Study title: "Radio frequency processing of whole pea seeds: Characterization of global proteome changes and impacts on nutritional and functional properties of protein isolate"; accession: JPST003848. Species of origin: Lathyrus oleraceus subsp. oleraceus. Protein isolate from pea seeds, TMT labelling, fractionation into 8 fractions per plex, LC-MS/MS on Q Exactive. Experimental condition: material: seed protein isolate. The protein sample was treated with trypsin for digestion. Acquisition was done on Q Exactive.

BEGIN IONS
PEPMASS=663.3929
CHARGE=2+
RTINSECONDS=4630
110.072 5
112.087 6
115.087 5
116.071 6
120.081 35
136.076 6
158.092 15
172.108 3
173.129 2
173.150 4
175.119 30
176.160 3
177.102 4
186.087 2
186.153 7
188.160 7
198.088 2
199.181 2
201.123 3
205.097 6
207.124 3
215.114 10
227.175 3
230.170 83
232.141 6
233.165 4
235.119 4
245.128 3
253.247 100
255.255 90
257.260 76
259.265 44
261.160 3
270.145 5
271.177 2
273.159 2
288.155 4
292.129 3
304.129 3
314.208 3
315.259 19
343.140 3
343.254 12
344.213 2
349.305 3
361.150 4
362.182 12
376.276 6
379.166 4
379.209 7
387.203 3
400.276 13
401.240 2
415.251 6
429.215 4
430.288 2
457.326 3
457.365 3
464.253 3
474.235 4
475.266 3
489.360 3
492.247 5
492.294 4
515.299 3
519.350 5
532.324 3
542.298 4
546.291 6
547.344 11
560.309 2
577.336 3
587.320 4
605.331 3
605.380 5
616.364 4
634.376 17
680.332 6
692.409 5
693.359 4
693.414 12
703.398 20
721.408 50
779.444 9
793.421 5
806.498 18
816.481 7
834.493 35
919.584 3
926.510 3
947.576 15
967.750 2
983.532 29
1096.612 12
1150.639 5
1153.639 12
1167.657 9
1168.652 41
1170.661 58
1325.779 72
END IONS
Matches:
  [+229.1629]-LGFSSLLFGR [0.99]
Molecular formula: C60[13C]4H101N14[15N]O15
Precursor mass error: +0.5 ppm
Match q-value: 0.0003
From protein: GLC7-interacting protein 2 (KIW84_061702, A0A9D4W6E2)
Position in protein: 414-423
Annotated peaks: {"112.087": "imm. R-17", "120.081": "imm. F", "158.092": "y1-17", "175.119": "y1", "215.114": "y2-17", "230.170": "intact tag", "232.141": "y2", "270.145": "internal SSL-18", "288.155": "internal SSL", "292.129": "internal GFS", "314.208": "internal SLL", "315.259": "a1", "343.254": "b1", "362.182": "y3-17", "379.209": "y3", "400.276": "b2", "401.240": "internal SSLL", "475.266": "y4-17", "492.294": "y4", "519.350": "a3", "547.344": "b3", "605.380": "y5", "616.364": "b4-18", "634.376": "b4", "692.409": "y6", "693.414": "a5", "703.398": "b5-18", "721.408": "b5", "779.444": "y7", "806.498": "a6", "816.481": "b6-18", "834.493": "b6", "919.584": "a7", "926.510": "y8", "947.576": "b7", "983.532": "y9", "1325.779": "precursor"}